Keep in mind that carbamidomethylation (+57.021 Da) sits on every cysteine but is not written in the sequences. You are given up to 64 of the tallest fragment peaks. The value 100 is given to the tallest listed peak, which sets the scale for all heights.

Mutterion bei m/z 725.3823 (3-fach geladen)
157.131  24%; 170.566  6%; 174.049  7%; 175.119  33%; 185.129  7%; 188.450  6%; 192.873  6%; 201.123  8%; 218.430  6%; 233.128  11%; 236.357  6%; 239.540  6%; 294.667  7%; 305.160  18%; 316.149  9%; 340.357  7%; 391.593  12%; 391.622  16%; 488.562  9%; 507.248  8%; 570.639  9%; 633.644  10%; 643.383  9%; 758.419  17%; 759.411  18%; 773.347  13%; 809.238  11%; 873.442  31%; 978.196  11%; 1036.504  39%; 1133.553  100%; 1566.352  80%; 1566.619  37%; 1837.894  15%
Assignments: {"157.13": "a2", "175.12": "y1", "185.13": "b2", "201.12": "internal IS", "316.15": "internal SEV", "643.38": "y5", "758.42": "y6", "873.44": "y7", "1036.50": "y8", "1133.55": "y9"}
Leading candidate: AISEVVDITLPYDDLNQIR [high, 90%]
Modifications: none
Chemical formula: C96H156N24O33
Precursor mass error: -0.7 ppm
Share of listed intensity explained: 45%
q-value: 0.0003
From protein: NADH-ubiquinone oxidoreductase 75 kDa subunit, mitochondrial (A0A3Q0KEP5)
Location: 668-686
Organism: Schistosoma mansoni
Stretches of unproven order: A1-I2, S3-L10, L15-I18

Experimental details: Organism of origin: Schistosoma mansoni. Sample details: material: esophageal fragment of adult worm; time: adult, 45 days after mouse infection. Digestion protease: trypsin. Analysis was carried out on Q Exactive HF.